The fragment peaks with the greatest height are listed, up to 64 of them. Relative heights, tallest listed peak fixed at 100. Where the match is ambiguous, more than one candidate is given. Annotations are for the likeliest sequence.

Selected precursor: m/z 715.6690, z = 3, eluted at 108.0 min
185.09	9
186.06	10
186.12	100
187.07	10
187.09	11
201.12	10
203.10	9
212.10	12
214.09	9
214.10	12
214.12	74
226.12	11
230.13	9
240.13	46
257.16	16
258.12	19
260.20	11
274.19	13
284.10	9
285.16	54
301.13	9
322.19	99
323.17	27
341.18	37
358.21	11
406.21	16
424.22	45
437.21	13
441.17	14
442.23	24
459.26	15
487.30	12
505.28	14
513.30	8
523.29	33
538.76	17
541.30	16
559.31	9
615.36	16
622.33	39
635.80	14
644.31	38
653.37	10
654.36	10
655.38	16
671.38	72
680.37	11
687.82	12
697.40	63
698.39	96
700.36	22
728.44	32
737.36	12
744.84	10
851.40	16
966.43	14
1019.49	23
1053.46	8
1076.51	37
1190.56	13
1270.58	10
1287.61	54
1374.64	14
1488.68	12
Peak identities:
- 322.19: y(2)
- 437.21: y(3)
- 622.33: y(5)
- 737.36: y(6)
- 851.40: y(7)
- 1019.49: y(9)
- 1076.51: y(10)
- 538.76: y(10)^2+
- 1190.56: y(11)
- 1287.61: y(12)
- 644.31: y(12)^2+
- 1374.64: y(13)
- 687.82: y(13)^2+
- 1488.68: y(14)
- 744.84: y(14)^2+
- 214.12: b(2)
- 285.16: b(3)
- 1270.58: y(12)-17
- 635.80: y(12)-17^2+
- 186.12: a(2)
- 257.16: a(3)
- 185.09: internal SP
- 212.10: internal PN
- 226.12: internal GPA
- 230.13: internal AW-28
- 258.12: internal AW
- 301.13: internal WN
Best candidate: NVAWWNSPNGPANDGKDFR
Confidence in the match: 99%
Elemental formula: C95H133N29O29
Mass error: +1.3 ppm
Matched intensity: 48%
Protein match: Porin domain-containing protein (CT0893, Q8KE01)
Protein positions: 236-254
Protein's organism: Chlorobaculum tepidum
Precursor neutral mass: 2143.985 Da
Order not fixed by the main ion series: N1-V2, P11-A12, G15-K16, F18-R19

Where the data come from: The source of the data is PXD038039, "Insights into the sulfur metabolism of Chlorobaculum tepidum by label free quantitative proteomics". Sample: Chlorobaculum tepidum TLS. The sample was digested using trypsin. Fragmentation | HCD.